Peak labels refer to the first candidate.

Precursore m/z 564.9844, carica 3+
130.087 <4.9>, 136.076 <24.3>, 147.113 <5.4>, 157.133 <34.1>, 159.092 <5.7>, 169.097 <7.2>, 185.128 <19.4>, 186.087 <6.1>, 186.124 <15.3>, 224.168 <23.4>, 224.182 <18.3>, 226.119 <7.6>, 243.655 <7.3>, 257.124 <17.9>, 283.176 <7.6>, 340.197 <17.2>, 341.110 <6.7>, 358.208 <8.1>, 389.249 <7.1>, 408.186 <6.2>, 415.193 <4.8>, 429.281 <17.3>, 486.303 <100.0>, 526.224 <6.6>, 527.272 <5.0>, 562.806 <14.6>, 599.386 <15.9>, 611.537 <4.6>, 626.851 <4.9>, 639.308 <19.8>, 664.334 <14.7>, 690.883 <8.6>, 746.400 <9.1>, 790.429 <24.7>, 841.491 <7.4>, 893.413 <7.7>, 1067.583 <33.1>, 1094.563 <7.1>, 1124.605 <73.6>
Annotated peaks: 147.113 is y(1) +K; 389.249 is y(3) +GK(cam); 486.303 is y(4) +P; 243.655 is y(4)(2+); 599.386 is y(5) +L; 841.491 is y(8) +GGQ; 1124.605 is y(11) +PGE; 562.806 is y(11)(2+); 626.851 is y(12)(2+) +K; 690.883 is y(14)(2+) +GA; 790.429 is y(16)(2+) +AQ; 185.128 is b(2) +IA; 1094.563 is b(12); 130.087 is y(1)-NH3; 746.400 is y(15)-NH3(2+); 157.133 is a(2); 186.087 is QG internal; 257.124 is AQG internal; 283.176 is KPG internal; 340.197 is PGK(cam) internal; 526.224 is PGEGGQ internal
Best hit: IAQGAKPGEGGQLPGK(cam)K, 70%

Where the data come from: The sample is from Cajanus cajan. The sample: material: leaf. Digestion enzyme: trypsin. Note that the instrument was Q Exactive HF.